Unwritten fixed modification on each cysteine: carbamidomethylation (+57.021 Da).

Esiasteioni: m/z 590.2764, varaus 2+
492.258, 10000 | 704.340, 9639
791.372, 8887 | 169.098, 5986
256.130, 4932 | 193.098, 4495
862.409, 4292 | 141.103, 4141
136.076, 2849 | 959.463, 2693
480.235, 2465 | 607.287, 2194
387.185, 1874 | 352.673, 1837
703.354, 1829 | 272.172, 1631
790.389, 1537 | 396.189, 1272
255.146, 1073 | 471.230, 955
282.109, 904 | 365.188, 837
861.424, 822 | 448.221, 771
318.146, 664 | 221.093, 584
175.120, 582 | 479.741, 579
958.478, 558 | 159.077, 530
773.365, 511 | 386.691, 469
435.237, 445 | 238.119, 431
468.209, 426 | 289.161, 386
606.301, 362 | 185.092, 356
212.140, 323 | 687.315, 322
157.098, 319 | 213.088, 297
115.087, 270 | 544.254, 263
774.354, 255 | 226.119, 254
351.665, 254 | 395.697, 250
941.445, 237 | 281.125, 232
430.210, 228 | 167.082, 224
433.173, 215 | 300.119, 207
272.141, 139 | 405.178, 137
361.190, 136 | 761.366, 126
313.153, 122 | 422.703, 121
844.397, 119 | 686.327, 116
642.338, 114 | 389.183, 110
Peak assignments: Y immonium at 136.076; int PA-CO at 141.103; int SP-CO at 157.098; int AS at 159.077; int SP-H2O at 167.082; int PA at 169.098; y1 at 175.120; int SP at 185.092; a2 at 193.098; int PN(deam) at 213.088; b2 at 221.093; int PAS-H2O at 238.119; y2-NH3 at 255.146; int PAS at 256.130; y2 at 272.172; int SPN(deam)-H2O at 282.109; int SPN(deam) at 300.119; b3 at 318.146; y6²⁺ at 352.673; a4 at 361.190; y7-H2O²⁺ at 387.185; b4 at 389.183; y7²⁺ at 396.189; y8-H2O²⁺ at 422.703; int PN(deam)GY at 433.173; y3 at 435.237; int PASPN(deam) at 468.209; y9-H2O²⁺ at 471.230; y9²⁺ at 480.235; y4 at 492.258; y5 at 607.287; y6-NH3 at 687.315; y6 at 704.340; y7-H2O at 773.365; y7 at 791.372; y8-H2O at 844.397; y8 at 862.409; y9-H2O at 941.445; y9 at 959.463
Candidate: GYPASPN(deam)GYPR, 0.99
Calculated monoisotopic mass: 1178.5356 Da
Share of listed intensity explained: 88%
Source protein: Bone morphogenetic protein 5 (BMP5, P22003)
Protein positions: 115-125
Neutral mass: 1178.538 Da
Stretches of unproven order: G1-Y2

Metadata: Source organism: Homo sapiens. Enzyme: trypsin. Fragmentation used: HCD.